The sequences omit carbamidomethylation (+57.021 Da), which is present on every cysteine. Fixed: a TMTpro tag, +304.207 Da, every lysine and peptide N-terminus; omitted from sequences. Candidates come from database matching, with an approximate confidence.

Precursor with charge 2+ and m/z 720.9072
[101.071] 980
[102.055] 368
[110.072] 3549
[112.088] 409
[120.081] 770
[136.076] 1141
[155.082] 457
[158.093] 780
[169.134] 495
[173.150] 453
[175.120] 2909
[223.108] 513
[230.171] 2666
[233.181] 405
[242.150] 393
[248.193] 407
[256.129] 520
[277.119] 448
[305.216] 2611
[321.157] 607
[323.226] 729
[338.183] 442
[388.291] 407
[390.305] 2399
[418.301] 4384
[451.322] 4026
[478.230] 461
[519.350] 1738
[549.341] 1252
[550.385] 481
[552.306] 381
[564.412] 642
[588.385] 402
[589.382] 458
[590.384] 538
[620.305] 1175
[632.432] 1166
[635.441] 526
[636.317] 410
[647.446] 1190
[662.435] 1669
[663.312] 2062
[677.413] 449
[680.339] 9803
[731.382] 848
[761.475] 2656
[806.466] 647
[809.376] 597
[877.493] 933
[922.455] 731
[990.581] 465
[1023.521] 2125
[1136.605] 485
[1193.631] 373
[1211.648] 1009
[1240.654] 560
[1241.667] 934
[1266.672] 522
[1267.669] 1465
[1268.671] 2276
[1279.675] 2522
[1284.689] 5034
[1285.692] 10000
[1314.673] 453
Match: ITIEPGTSYR
Posterior probability: 99%
Theoretical neutral mass: 1439.7945 Da | Precursor error: +3.7 ppm | Matched intensity: 40% | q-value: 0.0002 | Protein match: Receptor-type tyrosine-protein phosphatase delta (Ptprd, Q64487) | Position in protein: 562-571 | Organism: Mus musculus | Neutral mass: 1439.800 Da | Residues the ladder does not order: P5-S8
Peaks accounted for:
[101.071] 980 <?>
[102.055] 368 <immonium E>
[110.072] 3549 <?>
[112.088] 409 <immonium R-17>
[120.081] 770 <?>
[136.076] 1141 <immonium Y>
[155.082] 457 <?>
[158.093] 780 <y1-17>
[169.134] 495 <?>
[173.150] 453 <?>
[175.120] 2909 <y1>
[223.108] 513 <?>
[230.171] 2666 <?>
[233.181] 405 <?>
[242.150] 393 <?>
[248.193] 407 <?>
[256.129] 520 <PGT internal>
[277.119] 448 <?>
[305.216] 2611 <tag ion>
[321.157] 607 <y2-17>
[323.226] 729 <?>
[338.183] 442 <y2>
[388.291] 407 <?>
[390.305] 2399 <a1>
[418.301] 4384 <b1>
[451.322] 4026 <?>
[478.230] 461 <?>
[519.350] 1738 <b2>
[549.341] 1252 <?>
[550.385] 481 <?>
[552.306] 381 <?>
[564.412] 642 <?>
[588.385] 402 <?>
[589.382] 458 <?>
[590.384] 538 <?>
[620.305] 1175 <?>
[632.432] 1166 <b3>
[635.441] 526 <?>
[636.317] 410 <?>
[647.446] 1190 <?>
[662.435] 1669 <?>
[663.312] 2062 <y6-17>
[677.413] 449 <?>
[680.339] 9803 <y6>
[731.382] 848 <?>
[761.475] 2656 <b4>
[806.466] 647 <?>
[809.376] 597 <y7>
[877.493] 933 <?>
[922.455] 731 <y8>
[990.581] 465 <?>
[1023.521] 2125 <y9>
[1136.605] 485 <?>
[1193.631] 373 <?>
[1211.648] 1009 <?>
[1240.654] 560 <?>
[1241.667] 934 <?>
[1266.672] 522 <?>
[1267.669] 1465 <?>
[1268.671] 2276 <?>
[1279.675] 2522 <?>
[1284.689] 5034 <?>
[1285.692] 10000 <?>
[1314.673] 453 <?>

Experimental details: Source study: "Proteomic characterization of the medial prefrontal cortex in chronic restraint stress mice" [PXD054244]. Biological source: Mus musculus. Sample details: material: medial prefrontal cortex. The digesting enzyme was trypsin. Spectra from Orbitrap Fusion Lumos.